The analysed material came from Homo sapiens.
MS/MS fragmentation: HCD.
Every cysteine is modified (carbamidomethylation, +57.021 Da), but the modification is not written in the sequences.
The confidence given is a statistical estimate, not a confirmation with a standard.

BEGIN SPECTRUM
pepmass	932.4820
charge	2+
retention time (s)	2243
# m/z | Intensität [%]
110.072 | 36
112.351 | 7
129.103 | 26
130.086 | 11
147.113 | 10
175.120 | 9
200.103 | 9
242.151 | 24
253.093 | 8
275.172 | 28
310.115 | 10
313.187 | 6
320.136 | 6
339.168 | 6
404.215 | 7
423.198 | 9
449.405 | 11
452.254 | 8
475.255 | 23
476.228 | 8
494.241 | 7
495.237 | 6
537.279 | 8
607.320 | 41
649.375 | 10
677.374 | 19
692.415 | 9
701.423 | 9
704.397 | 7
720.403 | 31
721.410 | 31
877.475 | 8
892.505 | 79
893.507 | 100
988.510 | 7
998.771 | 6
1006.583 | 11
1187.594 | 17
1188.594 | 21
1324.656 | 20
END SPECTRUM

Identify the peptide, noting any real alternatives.
GAIAQVHAENGDLIAEGAK (99%)

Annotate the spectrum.
110.07: imm(H); 129.10: y1-H2O; 130.09: y1-NH3; 147.11: y1; 242.15: b3; 275.17: y3; 313.19: b4; 404.22: y4; 475.26: y5; 677.37: b7; 701.42: y7; 1187.59: y12; 1188.59: y12 13C; 1324.66: y13

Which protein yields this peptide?
Dihydropyrimidinase (DPYS, Q14117), residues 186 to 204.

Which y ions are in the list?
y1, y3, y4, y5, y7, y12 and y13.

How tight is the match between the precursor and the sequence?
Theory gives m/z 932.4816; the error is then +0.4 ppm.